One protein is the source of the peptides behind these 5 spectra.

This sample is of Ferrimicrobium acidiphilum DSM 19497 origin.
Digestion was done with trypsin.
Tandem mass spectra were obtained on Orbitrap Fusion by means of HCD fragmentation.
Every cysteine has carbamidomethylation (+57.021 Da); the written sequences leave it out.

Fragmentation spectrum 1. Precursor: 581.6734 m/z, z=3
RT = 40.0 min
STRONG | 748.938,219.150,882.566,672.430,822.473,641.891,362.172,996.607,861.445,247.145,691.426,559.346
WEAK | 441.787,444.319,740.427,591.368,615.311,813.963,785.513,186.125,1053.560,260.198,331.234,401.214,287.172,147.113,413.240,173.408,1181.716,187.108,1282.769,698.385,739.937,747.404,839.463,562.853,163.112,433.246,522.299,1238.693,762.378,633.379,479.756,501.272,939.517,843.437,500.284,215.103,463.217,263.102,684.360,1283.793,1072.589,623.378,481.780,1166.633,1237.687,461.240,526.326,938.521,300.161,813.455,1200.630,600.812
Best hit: VFDVTGKNPLLDIALK
Confidence: very high, 99%
Ions assigned: 748.94 -> y14^2 | 219.15 -> a2 | 882.57 -> y8 | 672.43 -> y6 | 822.47 -> y15^2 | 641.89 -> y12^2 | 362.17 -> b3 | 996.61 -> y9 | 861.45 -> b8 | 247.15 -> b2 | 691.43 -> y13^2 | 559.35 -> y5 | 441.79 -> y8^2 | 444.32 -> y4 | 740.43 -> y14-NH3^2 | 591.37 -> y11^2 | 813.96 -> y15-NH3^2 | 785.51 -> y7 | 186.13 -> int(GK) | 260.20 -> y2 | 331.23 -> y3 | 401.21 -> int(TGKN) | 287.17 -> int(TGK) | 147.11 -> y1 | 413.24 -> int(LDIA) | 1181.72 -> y11 | 187.11 -> int(DV-CO) | 1282.77 -> y12 | 698.39 -> b13-NH3^2 | 739.94 -> y14-H2O^2 | 747.40 -> b7 | 562.85 -> y10^2 | 433.25 -> a4 | 633.38 -> y12-NH3^2 | 479.76 -> b9^2 | 843.44 -> b8-H2O | 215.10 -> int(DV) | 463.22 -> int(FDVT) | 263.10 -> int(FD) | 623.38 -> int(PLLDIA) | 461.24 -> b4

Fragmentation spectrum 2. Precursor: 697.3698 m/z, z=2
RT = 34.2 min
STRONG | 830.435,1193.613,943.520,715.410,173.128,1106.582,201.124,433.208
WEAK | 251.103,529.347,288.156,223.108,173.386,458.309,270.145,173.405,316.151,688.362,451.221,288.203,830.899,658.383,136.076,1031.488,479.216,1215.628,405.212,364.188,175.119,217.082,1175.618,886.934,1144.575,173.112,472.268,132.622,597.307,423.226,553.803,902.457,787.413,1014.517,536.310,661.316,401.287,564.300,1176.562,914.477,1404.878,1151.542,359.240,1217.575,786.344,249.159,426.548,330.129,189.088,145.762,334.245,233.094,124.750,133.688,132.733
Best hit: SISYLDGEAGILR
Confidence: very high, 99%
Ions assigned: 830.44 -> y8 | 1193.61 -> y11 | 943.52 -> y9 | 715.41 -> y7 | 173.13 -> a2 | 1106.58 -> y10 | 201.12 -> b2 | 433.21 -> b4-H2O | 251.10 -> int(SY) | 529.35 -> y5 | 288.16 -> b3 | 223.11 -> int(SY-CO) | 458.31 -> y4 | 270.15 -> b3-H2O | 688.36 -> precursor-H2O^2 | 451.22 -> b4 | 288.20 -> y2 | 658.38 -> y6 | 136.08 -> immonium Y | 479.22 -> int(SYLD) | 364.19 -> int(ISY) | 175.12 -> y1 | 1175.62 -> y11-H2O | 472.27 -> y9^2 | 597.31 -> y11^2 | 423.23 -> a4 | 553.80 -> y10^2 | 536.31 -> a5 | 661.32 -> b6-H2O | 401.29 -> y3 | 564.30 -> b5 | 233.09 -> int(SY-H2O)

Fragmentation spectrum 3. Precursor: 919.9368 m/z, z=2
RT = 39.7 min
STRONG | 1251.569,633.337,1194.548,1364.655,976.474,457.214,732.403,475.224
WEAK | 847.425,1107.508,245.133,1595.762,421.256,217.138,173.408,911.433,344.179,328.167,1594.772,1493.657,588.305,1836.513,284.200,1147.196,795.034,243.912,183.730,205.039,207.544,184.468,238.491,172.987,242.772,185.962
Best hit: MLTEIGSMEN[+0.9840]VPDFVR
Confidence: very high, 99%
Ions assigned: 1251.57 -> y11 | 633.34 -> y5 | 1194.55 -> y10 | 1364.66 -> y12 | 976.47 -> y8 | 457.21 -> b4-H2O | 732.40 -> y6 | 475.22 -> b4 | 847.43 -> y7 | 1107.51 -> y9 | 245.13 -> b2 | 421.26 -> y3 | 217.14 -> a2 | 911.43 -> precursor-NH3^2 | 344.18 -> int(LTE) | 328.17 -> b3-H2O | 588.31 -> b5

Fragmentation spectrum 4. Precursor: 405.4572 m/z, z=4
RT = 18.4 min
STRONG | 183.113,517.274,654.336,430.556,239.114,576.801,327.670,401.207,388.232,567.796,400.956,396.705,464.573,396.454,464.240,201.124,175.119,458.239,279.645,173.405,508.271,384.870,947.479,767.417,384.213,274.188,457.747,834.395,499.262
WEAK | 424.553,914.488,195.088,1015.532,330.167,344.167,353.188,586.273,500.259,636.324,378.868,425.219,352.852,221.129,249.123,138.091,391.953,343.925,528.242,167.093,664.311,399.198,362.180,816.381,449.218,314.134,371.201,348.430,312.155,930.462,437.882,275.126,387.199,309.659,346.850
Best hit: EVTHHTFIHENVR
Confidence: very high, 99%
Ions assigned: 517.27 -> y4 | 654.34 -> y5 | 430.56 -> y10^3 | 239.11 -> int(TH) | 576.80 -> y9^2 | 327.67 -> y5^2 | 401.21 -> precursor-H2O^4 13C | 388.23 -> y3 | 567.80 -> y9-H2O^2 | 400.96 -> precursor-H2O^4 | 464.57 -> y11^3 13C | 464.24 -> y11^3 | 201.12 -> a2 | 175.12 -> y1 | 508.27 -> y8^2 | 384.87 -> y9^3 | 947.48 -> b8-H2O | 767.42 -> y6 | 384.21 -> y6^2 | 274.19 -> y2 | 457.75 -> y7^2 | 834.40 -> b7-H2O | 499.26 -> y4-H2O | 914.49 -> y7 | 1015.53 -> y8 | 330.17 -> b3 | 344.17 -> b6-H2O^2 | 586.27 -> b5-H2O | 636.32 -> y5-H2O | 221.13 -> int(TF-CO) | 249.12 -> int(TF) | 664.31 -> b11-H2O^2 | 449.22 -> b11^3 | 371.20 -> y3-NH3 | 348.43 -> y11^4 | 312.16 -> b3-H2O | 275.13 -> int(HH)

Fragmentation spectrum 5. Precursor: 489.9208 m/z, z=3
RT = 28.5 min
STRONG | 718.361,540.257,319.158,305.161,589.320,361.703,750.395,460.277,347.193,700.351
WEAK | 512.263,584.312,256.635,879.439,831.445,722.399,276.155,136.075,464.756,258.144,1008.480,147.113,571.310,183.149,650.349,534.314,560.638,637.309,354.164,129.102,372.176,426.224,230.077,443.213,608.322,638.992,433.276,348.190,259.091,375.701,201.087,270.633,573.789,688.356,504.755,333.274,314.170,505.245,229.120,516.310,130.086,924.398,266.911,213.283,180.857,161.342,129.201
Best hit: YRGYPIEQ[+0.9840]LAEK
Confidence: very high, 99%
Ions assigned: 718.36 -> y6 | 540.26 -> b4 | 319.16 -> b5^2 | 589.32 -> y5 | 750.40 -> b6 | 460.28 -> y4 | 347.19 -> y3 | 700.35 -> y6-H2O | 512.26 -> a4 | 879.44 -> b7 | 831.45 -> y7 | 722.40 -> a6 | 276.16 -> y2 | 136.08 -> immonium Y | 464.76 -> y8^2 | 258.14 -> y2-H2O | 1008.48 -> b8 | 147.11 -> y1 | 571.31 -> y5-H2O | 637.31 -> b5 | 354.16 -> int(IEQ[+0.9840]-H2O) | 129.10 -> y1-H2O | 372.18 -> int(IEQ[+0.9840]) | 443.21 -> int(EQ[+0.9840]LA) | 259.09 -> int(EQ[+0.9840]) | 375.70 -> b6^2 | 201.09 -> int(AE) | 270.63 -> b4^2 | 314.17 -> int(Q[+0.9840]LA) | 130.09 -> y1-NH3

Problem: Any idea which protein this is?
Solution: Citrate synthase (aarA, A0A0D8FWD8).

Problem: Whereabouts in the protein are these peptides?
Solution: SISYLDGEAGILR (53-65), YRGYPIEQLAEK (66-77), EVTHHTFIHENVR (104-116), MLTEIGSMENVPDFVR (273-288), VFDVTGKNPLLDIALK (322-337).

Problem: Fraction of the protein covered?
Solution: Sequence coverage: 70/422 residues, 17%.